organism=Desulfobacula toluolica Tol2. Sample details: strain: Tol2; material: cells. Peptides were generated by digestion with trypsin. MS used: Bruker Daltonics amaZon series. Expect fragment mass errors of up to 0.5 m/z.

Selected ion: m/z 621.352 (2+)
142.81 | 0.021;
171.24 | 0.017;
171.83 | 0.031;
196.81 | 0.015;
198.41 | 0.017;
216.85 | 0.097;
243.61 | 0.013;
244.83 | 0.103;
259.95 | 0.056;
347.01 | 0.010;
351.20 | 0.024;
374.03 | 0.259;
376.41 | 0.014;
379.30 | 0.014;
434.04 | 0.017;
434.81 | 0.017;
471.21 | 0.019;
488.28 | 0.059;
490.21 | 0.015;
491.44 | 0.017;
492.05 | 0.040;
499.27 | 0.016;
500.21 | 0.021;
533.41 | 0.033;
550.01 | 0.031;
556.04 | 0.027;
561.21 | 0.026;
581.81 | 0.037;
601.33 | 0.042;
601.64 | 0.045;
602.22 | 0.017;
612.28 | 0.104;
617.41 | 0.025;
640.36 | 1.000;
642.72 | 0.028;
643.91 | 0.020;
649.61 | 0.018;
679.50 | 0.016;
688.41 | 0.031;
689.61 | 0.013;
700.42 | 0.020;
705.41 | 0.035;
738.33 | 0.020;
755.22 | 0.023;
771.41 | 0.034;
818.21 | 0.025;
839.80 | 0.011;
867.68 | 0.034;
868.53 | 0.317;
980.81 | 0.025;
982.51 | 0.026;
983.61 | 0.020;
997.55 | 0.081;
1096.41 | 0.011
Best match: MLEPAVLIDIK - 99%
Molecular formula: C57H100N12O16S
Monoisotopic mass: 1240.7101 Da
Explained intensity: 39%
Bond coverage: 9 of 10
Protein match: Small ribosomal subunit protein uS3 (rpsC, K0NBF2)
Residues: 93-103
Species: Desulfobacula toluolica
Order taken from the database: I10-K11
Peak identities: 488.28 (y(4)), 601.33 (y(5)), 700.42 (y(6)), 771.41 (y(7)), 868.53 (y(8)), 997.55 (y(9)), 556.04 (y(10)++), 244.83 (b(2)), 374.03 (b(3)), 867.68 (b(8)), 982.51 (b(9)), 216.85 (a(2)), 612.28 (parent-H2O++), 983.61 (b(9) isotope)